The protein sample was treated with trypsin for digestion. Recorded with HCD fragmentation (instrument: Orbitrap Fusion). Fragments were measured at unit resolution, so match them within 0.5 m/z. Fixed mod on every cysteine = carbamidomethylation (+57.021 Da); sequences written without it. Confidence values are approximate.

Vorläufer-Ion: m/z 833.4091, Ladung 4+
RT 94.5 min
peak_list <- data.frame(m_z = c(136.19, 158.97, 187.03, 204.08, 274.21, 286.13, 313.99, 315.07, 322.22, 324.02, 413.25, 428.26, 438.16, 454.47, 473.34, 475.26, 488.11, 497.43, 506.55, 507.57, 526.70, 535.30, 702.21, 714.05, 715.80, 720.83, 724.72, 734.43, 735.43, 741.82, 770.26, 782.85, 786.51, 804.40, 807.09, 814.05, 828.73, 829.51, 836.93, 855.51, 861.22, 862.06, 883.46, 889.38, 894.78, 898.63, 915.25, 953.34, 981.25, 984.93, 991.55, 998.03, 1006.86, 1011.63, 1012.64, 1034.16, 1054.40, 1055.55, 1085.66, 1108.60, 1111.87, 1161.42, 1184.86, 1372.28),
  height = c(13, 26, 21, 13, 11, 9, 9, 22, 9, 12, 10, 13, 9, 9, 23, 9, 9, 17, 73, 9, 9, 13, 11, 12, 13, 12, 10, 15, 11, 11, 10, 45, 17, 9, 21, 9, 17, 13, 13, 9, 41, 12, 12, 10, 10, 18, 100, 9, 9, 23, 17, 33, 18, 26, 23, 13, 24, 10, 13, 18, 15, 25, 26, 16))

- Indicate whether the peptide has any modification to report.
  Nope.

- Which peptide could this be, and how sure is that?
  DAQCLYCVVDLHAITMWQDPEALKGQIR
Posterior probability: 0.99
Close rivals: none close

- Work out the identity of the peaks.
  136.19 immonium Y; 187.03 b2; 315.07 b3; 473.34 y4; 475.26 b4; 506.55 y9²⁺; 786.51 y13²⁺; 836.93 y14²⁺; 861.22 y22³⁺; 915.25 y23³⁺; 1011.63 y9; 1054.40 y18²⁺; 1108.60 y10-H2O; 1111.87 y19²⁺; 1161.42 y20²⁺; 1372.28 y23²⁺

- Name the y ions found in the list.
  y4, y9, y13, y14, y18, y19, y20, y22 and y23.